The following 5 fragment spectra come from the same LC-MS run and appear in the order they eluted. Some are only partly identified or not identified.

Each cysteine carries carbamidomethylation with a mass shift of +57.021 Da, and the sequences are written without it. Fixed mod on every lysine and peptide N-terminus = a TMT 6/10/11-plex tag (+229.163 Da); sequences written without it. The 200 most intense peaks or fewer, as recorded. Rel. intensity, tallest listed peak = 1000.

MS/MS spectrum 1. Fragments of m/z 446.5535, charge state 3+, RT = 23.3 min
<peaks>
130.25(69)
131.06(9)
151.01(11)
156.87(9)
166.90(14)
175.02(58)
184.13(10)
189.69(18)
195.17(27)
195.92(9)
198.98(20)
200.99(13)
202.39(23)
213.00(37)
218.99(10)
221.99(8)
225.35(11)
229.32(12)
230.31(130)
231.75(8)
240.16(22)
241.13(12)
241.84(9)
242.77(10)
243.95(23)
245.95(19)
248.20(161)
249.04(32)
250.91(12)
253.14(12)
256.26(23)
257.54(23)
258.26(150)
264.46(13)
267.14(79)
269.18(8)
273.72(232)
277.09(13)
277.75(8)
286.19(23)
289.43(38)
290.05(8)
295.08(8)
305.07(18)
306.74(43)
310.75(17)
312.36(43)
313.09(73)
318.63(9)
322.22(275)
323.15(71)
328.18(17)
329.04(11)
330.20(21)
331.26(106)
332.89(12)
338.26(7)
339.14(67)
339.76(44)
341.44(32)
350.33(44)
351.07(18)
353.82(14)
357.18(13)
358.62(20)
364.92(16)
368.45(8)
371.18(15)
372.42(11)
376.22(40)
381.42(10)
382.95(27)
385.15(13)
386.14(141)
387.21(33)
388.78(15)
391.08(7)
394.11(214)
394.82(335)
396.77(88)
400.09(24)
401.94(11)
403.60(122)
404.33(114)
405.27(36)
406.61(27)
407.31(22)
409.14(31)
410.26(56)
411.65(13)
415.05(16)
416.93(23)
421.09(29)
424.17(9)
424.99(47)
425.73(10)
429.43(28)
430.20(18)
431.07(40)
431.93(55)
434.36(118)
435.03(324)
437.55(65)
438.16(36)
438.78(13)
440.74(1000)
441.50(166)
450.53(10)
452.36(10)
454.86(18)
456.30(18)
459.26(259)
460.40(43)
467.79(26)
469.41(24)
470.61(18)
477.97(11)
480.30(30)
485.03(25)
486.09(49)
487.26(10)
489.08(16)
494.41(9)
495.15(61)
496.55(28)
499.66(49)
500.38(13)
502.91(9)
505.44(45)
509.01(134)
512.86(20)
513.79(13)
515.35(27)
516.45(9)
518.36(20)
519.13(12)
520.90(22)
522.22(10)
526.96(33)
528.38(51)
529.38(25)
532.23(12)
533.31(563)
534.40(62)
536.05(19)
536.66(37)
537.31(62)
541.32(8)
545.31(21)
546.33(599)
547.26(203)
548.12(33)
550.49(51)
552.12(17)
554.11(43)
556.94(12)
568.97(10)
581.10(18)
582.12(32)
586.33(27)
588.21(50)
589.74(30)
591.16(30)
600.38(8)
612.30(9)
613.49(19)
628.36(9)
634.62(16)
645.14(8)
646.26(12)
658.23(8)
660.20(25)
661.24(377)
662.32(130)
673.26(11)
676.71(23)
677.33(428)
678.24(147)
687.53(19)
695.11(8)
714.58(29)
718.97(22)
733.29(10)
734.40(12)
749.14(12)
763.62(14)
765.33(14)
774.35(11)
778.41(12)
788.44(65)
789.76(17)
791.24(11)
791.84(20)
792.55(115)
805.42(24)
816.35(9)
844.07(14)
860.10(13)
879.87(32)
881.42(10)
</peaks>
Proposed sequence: SSEQMSHFR
Match confidence: 99%
Lower-ranked matches: n/a
Protein match: Carbonic anhydrase 2 (Ca2, P00920) | Precursor neutral mass: 1336.639 Da
Labelled peaks:
  546.33 y(4)
  533.31 b(3)
  677.33 y(5)
  661.24 b(4)
  322.22 y(2)
  459.26 y(3)
  273.72 y(4)++
  547.26 y(4) isotope
  678.24 y(5) isotope
  509.01 b(7)++
  230.31 y(3)++
  662.32 b(4) isotope
  403.60 y(6)++
  792.55 b(5)
  404.33 b(2)
  331.26 b(4)++
  396.77 b(5)++
  534.40 b(3) isotope
  460.40 y(3) isotope
  376.22 a(2)
  405.27 b(2) isotope
  805.42 y(6)

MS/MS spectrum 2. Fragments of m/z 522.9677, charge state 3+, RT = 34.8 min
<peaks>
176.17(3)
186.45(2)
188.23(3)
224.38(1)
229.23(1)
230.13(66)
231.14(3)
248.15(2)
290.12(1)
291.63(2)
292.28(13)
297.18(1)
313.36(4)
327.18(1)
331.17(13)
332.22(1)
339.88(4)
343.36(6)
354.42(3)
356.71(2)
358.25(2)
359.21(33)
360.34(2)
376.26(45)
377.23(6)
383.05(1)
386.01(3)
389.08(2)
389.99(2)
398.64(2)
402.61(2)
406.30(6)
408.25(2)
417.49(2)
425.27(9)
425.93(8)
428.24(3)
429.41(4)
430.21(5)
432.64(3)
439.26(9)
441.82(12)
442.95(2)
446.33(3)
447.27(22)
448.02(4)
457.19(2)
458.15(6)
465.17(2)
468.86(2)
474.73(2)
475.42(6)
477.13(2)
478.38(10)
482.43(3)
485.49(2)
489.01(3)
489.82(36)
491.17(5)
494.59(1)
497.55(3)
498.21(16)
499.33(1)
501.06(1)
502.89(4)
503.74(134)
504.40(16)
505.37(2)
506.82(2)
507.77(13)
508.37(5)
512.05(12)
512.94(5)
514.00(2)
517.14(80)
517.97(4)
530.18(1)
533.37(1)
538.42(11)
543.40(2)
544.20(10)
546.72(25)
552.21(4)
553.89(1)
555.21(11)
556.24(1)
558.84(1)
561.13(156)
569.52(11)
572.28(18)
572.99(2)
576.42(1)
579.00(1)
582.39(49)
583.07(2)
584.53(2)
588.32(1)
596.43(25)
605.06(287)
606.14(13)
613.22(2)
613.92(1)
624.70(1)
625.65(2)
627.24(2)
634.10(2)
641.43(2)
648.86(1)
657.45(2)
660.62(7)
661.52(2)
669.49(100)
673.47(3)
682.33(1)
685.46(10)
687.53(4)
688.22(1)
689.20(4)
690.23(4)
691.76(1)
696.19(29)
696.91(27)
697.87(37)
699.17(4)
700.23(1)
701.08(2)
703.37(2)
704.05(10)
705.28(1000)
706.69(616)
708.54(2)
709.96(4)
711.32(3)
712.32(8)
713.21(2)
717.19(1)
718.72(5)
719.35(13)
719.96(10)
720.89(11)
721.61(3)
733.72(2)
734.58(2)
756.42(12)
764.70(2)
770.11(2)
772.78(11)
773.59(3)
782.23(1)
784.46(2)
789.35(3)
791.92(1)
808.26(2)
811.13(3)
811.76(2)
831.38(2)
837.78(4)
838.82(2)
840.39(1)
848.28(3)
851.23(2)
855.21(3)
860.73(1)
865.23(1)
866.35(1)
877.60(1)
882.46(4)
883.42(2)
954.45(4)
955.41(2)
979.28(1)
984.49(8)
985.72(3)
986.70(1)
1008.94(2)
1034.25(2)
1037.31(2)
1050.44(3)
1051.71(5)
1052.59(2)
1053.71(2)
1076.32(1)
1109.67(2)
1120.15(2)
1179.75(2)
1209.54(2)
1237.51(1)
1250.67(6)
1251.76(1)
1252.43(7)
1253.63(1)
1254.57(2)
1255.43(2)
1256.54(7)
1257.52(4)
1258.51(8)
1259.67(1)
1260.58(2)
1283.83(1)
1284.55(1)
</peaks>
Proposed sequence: EVNLAVENAK, carrying a sodium ion in place of a proton (+21.982 Da) at an undetermined site
Match confidence: 90%
Lower-ranked matches: n/a
Protein match: 4-trimethylaminobutyraldehyde dehydrogenase (Aldh9a1, Q9JLJ2) | Precursor neutral mass: 1565.881 Da
Labelled peaks:
  605.06 y(9)++
  561.13 b(8)++ or y(3)
  503.74 b(7)++
  517.14 parent-H2O+++
  376.26 y(1)
  359.21 b(1)
  447.27 y(2)
  377.23 y(1) isotope
  360.34 b(1) isotope

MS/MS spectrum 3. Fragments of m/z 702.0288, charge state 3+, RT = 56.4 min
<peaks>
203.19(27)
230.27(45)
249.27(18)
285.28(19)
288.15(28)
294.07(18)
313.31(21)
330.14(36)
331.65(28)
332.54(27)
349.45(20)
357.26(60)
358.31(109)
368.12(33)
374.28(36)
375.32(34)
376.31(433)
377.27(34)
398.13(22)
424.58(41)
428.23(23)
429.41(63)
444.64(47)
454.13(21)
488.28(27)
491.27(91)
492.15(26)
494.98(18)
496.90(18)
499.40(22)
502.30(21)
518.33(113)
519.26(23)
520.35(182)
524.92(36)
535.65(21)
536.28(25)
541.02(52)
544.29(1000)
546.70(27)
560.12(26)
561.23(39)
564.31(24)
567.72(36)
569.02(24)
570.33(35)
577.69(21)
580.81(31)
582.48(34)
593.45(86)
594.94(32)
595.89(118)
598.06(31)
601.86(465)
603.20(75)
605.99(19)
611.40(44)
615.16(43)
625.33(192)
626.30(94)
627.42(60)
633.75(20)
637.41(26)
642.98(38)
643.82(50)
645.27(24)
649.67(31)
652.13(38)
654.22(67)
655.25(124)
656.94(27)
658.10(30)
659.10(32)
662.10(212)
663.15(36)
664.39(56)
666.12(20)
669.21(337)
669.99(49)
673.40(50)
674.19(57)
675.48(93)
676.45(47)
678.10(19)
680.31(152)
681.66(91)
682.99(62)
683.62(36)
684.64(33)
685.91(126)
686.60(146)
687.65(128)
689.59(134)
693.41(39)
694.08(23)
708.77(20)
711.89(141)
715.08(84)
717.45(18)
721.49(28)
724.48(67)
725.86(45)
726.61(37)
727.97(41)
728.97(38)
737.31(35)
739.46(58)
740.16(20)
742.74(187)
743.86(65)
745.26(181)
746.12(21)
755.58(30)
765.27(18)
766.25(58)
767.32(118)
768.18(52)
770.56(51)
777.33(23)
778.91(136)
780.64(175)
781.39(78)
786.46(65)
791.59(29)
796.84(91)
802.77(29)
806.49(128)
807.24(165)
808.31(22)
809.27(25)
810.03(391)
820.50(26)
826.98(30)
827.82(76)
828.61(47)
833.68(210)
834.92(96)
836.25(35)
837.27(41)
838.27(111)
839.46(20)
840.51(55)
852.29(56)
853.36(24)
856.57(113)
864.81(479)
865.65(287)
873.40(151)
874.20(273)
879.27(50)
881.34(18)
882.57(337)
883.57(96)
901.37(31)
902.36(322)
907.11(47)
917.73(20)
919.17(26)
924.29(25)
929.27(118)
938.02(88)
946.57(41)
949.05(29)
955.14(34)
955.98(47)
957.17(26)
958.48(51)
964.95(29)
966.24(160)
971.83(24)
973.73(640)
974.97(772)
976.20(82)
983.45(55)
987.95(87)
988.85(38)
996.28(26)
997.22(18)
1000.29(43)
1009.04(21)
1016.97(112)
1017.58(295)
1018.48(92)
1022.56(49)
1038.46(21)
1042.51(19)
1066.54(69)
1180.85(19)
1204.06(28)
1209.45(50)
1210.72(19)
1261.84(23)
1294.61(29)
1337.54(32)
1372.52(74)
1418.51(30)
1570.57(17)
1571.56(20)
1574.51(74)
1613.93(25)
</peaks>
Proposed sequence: not identified
Precursor neutral mass: 2103.065 Da

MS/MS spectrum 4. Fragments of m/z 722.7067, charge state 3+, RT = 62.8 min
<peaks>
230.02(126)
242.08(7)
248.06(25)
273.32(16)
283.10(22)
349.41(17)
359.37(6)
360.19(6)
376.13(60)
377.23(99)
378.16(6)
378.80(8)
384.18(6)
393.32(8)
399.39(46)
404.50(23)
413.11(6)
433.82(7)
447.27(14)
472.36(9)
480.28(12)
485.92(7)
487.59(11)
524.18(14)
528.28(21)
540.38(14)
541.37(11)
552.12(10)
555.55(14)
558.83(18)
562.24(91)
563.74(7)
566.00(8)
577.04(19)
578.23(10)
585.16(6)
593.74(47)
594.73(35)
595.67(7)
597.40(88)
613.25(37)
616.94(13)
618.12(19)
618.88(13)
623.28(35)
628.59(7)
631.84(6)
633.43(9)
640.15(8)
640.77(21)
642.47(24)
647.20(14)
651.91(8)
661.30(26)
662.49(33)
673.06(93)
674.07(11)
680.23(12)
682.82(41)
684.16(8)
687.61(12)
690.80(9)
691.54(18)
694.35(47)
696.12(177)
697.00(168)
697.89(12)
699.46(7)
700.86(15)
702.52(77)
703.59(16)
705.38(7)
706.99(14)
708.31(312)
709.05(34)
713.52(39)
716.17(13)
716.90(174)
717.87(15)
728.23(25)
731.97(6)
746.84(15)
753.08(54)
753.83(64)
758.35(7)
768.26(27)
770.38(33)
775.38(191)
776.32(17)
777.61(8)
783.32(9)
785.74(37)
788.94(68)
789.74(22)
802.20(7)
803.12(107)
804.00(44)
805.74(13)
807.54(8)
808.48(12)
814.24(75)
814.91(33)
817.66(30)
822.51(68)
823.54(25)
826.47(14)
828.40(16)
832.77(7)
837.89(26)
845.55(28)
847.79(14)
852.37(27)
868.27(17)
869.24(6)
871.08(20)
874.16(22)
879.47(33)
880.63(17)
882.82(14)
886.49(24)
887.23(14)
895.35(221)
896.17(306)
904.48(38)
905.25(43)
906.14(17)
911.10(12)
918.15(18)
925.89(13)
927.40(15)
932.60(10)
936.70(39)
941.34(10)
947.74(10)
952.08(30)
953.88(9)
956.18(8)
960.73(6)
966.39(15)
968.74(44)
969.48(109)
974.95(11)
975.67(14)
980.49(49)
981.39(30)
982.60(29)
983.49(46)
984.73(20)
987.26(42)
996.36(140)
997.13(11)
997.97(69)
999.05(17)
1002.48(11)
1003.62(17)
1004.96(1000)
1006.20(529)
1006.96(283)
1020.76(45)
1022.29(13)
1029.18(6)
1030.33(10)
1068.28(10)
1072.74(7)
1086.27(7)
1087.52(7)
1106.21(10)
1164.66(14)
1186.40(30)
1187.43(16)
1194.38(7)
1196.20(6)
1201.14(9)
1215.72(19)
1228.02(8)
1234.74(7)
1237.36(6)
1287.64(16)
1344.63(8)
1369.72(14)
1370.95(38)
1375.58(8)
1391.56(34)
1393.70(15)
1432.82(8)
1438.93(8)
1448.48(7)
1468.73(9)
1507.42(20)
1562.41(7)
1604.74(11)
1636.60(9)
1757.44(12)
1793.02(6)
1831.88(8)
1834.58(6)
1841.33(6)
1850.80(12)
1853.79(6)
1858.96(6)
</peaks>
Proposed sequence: FYGPQGTPYEGGVWK + a sodium ion in place of a proton (+21.982 Da) (site open)
Match confidence: 90%
Lower-ranked matches: n/a
Precursor neutral mass: 2165.098 Da
Labelled peaks:
  896.17 b(14)++
  895.35 y(14)++
  775.38 y(5)
  696.12 b(10)++
  716.90 parent-H2O+++
  803.12 b(13)++
  377.23 b(1)
  673.06 y(10)++
  562.24 y(2)
  597.40 b(3)
  822.51 b(5)
  376.13 y(1)
  980.49 b(7)
  694.35 b(4)
  593.74 y(8)++
  1391.56 b(10)
  879.47 b(6)
  981.39 b(7) isotope
  1186.40 y(8)
  661.30 y(3)
  823.54 b(5) isotope
  880.63 b(6) isotope
  776.32 y(5) isotope
  1187.43 y(8) isotope
  378.16 b(1) isotope

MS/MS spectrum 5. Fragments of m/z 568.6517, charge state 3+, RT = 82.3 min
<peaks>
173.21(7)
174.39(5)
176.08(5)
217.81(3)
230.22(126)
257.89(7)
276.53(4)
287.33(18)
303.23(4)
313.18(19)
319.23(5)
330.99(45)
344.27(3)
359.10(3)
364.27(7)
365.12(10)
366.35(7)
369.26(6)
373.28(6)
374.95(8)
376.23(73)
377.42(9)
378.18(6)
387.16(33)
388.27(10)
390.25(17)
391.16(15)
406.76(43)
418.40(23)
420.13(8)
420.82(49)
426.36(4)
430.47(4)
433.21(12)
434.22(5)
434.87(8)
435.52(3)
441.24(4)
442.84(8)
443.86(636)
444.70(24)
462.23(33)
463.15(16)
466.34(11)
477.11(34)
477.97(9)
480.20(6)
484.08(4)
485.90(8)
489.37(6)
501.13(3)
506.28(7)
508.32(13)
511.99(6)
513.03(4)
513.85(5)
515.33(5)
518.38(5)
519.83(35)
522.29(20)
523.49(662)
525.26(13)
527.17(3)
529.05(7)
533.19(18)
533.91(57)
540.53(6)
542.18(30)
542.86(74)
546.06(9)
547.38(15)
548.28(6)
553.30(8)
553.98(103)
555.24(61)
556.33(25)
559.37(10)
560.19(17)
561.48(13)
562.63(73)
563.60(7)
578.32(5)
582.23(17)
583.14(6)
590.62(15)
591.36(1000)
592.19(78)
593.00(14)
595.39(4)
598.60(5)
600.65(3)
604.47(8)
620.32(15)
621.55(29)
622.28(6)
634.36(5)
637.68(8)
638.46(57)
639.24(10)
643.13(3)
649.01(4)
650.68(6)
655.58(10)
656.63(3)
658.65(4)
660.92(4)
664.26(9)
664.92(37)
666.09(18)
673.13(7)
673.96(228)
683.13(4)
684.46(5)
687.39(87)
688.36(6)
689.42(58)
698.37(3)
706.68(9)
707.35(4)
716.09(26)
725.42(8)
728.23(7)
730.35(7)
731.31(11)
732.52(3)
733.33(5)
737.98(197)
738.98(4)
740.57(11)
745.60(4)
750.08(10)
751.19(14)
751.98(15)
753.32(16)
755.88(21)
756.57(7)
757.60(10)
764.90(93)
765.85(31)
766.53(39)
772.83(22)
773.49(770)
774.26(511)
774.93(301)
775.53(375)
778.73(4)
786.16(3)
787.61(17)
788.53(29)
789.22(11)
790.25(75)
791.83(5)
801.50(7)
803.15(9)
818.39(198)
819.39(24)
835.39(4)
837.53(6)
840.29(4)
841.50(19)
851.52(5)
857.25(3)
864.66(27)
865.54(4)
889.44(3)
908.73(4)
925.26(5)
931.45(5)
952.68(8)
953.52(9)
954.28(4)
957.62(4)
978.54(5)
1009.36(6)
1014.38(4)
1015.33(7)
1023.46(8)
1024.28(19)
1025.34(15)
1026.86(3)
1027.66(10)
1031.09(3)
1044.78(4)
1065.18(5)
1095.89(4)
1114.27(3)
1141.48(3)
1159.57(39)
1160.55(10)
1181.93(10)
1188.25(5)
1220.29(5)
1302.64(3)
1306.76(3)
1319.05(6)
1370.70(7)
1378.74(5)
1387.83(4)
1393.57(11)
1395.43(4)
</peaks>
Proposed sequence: TMVQELLDFK plus a sodium ion in place of a proton (+21.982 Da), site not determined
Match confidence: 90%
Lower-ranked matches: n/a
Precursor neutral mass: 1702.933 Da
Labelled peaks:
  591.36 b(8)++
  523.49 y(2)
  687.39 y(9)++
  689.42 b(4)
  638.46 y(3)
  533.91 b(7)++
  420.82 b(5)++
  664.92 b(9)++
  462.23 b(2)
  864.66 y(5)
  865.54 y(5) isotope

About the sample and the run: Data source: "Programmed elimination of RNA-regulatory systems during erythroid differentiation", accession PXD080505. Species in the dataset: Homo sapiens and Mus musculus. Digestion of the proteins employed trypsin. Acquired with CID fragmentation. MS2 resolution: low (0.5 m/z tolerance).